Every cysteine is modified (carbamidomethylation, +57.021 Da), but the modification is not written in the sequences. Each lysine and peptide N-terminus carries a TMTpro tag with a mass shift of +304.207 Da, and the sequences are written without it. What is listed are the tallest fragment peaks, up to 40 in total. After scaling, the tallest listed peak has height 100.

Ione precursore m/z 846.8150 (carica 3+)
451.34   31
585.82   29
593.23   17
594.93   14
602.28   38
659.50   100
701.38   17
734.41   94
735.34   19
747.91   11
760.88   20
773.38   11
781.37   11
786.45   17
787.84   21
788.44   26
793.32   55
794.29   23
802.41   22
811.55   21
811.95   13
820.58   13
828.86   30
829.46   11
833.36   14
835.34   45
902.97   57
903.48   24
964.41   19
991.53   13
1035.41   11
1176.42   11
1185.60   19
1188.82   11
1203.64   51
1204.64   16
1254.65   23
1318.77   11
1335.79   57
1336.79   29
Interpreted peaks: 451.34 y1 +K, 734.41 y4 +PEG, 835.34 y5 +T, 964.41 y6 +E, 1203.64 y9 +PAA, 602.28 y9++, 1188.82 b9, 594.93 b9++, 1335.79 b10 +F, 787.84 b13++ +PAA, 902.97 b15++ +ET, 1185.60 y9-H2O, 585.82 b9-H2O++, 659.50 b10-H2O++, 1035.41 y7 or b18-H2O++, 735.34 y4 13C, 1204.64 y9 13C, 1336.79 b10 13C
Sequence: VTGLLLADTFPAAETPEGK
Assignment confidence: 90%
Mods: only the fixed ones | Calculated monoisotopic mass: 2537.4238 Da | Bonds covered: 6 of 18 | Measured neutral mass: 2537.423 Da | Order not fixed by the main ion series: V1-T9, P11-A13, P16-G18

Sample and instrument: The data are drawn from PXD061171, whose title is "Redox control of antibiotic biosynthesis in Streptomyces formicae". The sample comes from Streptomyces formicae. Conditions of this sample: material: whole-cell biomass; medium: SFM agar; time: 5 days growth. Digestion was done with trypsin. Measured on Orbitrap Eclipse (CID). Expect fragment mass errors of up to 0.5 m/z.